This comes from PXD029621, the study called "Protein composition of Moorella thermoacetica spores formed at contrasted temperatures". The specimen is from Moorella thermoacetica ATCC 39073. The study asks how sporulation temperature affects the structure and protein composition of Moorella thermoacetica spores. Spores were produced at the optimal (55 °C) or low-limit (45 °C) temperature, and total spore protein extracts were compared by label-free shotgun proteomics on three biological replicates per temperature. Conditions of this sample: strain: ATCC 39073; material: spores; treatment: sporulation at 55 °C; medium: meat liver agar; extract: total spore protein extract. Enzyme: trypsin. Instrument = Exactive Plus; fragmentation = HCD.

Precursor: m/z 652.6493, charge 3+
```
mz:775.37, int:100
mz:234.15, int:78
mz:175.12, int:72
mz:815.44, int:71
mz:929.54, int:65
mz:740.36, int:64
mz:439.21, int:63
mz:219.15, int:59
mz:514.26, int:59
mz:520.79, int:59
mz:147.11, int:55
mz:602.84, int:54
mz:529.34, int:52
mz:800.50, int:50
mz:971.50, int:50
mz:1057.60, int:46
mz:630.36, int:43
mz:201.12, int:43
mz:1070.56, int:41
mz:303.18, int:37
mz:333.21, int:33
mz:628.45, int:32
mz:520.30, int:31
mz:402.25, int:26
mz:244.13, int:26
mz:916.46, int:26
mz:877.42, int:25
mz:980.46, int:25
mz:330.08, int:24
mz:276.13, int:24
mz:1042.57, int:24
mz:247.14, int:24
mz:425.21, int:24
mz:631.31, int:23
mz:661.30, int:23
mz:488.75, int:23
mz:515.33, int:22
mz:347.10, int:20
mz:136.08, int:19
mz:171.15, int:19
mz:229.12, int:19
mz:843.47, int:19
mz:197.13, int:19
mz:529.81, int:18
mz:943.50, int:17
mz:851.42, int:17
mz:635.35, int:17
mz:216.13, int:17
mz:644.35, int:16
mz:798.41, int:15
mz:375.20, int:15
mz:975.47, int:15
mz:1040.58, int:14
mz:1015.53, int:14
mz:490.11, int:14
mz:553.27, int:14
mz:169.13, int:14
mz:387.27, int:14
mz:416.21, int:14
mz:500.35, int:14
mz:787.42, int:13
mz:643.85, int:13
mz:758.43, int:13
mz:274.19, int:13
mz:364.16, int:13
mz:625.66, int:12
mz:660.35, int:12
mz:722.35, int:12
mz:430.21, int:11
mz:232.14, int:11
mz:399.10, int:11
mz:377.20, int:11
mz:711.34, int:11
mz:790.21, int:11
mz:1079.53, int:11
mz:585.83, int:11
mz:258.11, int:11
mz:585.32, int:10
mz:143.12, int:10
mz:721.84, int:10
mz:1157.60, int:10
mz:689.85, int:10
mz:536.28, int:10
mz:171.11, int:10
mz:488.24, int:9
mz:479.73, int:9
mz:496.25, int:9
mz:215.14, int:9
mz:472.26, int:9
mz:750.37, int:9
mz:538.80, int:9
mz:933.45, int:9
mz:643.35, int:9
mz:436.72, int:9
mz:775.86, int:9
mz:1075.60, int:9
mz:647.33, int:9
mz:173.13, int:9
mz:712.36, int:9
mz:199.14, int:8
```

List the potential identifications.
EIRDPEHVETDVEM[Oxidation]IK, 99%

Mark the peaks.
- 147.11: y1+
- 215.14: a2+
- 364.16: internal-PEH
- 430.21: b7-H2O++
- 439.21: b7++
- 488.75: b8++
- 496.25: b4-H2O+
- 514.26: b4+
- 536.28: y4+
- 553.27: b9++
- 635.35: y5+
- 661.30: b11++
- 689.85: y12-CH4SO++
- 712.36: a6+
- 721.84: y12++
- 722.35: b6-H2O+
- 740.36: b6+
- 750.37: y6+
- 775.37: b13++
- 787.42: y7-CH4SO+
- 851.42: y7+
- 877.42: b7+
- 916.46: y8-CH4SO+
- 980.46: y8+
- 1015.53: y9-CH4SO+
- 1079.53: y9+
Likely co-fragmented peptide: VFQEGDKLIVR, charge 2, m/z 652.37; its peaks: y1+ 175.12, b2+ 247.14, y2+ 274.19, b3+ 375.20, y3+ 387.27, y4+ 500.35, y5+ 628.45, y7+ 800.50, y8+ 929.54, y9+ 1057.60